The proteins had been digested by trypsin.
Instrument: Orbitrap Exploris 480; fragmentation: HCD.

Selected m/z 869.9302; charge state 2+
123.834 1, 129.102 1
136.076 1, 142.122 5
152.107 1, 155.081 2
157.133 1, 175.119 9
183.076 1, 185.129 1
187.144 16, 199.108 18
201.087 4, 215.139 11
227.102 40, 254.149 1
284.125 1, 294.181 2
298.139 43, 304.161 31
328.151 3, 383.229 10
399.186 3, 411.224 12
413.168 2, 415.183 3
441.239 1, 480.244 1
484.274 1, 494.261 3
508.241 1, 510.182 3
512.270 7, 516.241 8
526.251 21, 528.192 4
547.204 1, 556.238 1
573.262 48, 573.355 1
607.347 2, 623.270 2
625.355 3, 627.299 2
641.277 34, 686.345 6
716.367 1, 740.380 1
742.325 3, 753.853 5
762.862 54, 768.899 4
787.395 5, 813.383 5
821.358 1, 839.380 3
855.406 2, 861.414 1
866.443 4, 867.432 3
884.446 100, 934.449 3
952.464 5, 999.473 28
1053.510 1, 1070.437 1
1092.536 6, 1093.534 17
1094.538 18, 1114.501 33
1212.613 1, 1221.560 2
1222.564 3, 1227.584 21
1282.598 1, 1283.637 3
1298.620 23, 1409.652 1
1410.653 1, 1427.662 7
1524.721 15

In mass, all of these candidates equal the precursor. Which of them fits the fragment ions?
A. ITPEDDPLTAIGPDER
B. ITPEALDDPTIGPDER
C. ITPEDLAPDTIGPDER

Option: B; peptide: ITPEALDDPTIGPDER.

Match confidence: high
Ion assignments:
int(GP) 155.081
int(AL-CO) 157.133
y1 175.119
int(EA-H2O) 183.076
int(AL) 185.129
a2 187.144
int(TP) 199.108
int(EA) 201.087
b2 215.139
int(PE) 227.102
b3-H2O 294.181
int(PEA) 298.139
y2 304.161
int(TPE) 328.151
int(TPEA) 399.186
int(PEAL) 411.224
int(ALDD) 415.183
a5 484.274
b5-H2O 494.261
b5 512.270
y4 516.241
int(PEALD) 526.251
y5-NH3 556.238
y5 573.262
b6-H2O 607.347
b6 625.355
int(PEALDD) 641.277
y6 686.345
b7 740.380
y14-H2O^2 753.853
y14^2 762.862
y7 787.395
y15^2 813.383
b8 855.406
parent-NH3^2 861.414
y8-H2O 866.443
y8 884.446
b9-H2O 934.449
b9 952.464
y9 999.473
b10 1053.510
y10 1114.501
y11 1227.584
y12 1298.620
y13-H2O 1409.652
y13-H2O iso1 1410.653
y13 1427.662
y14 1524.721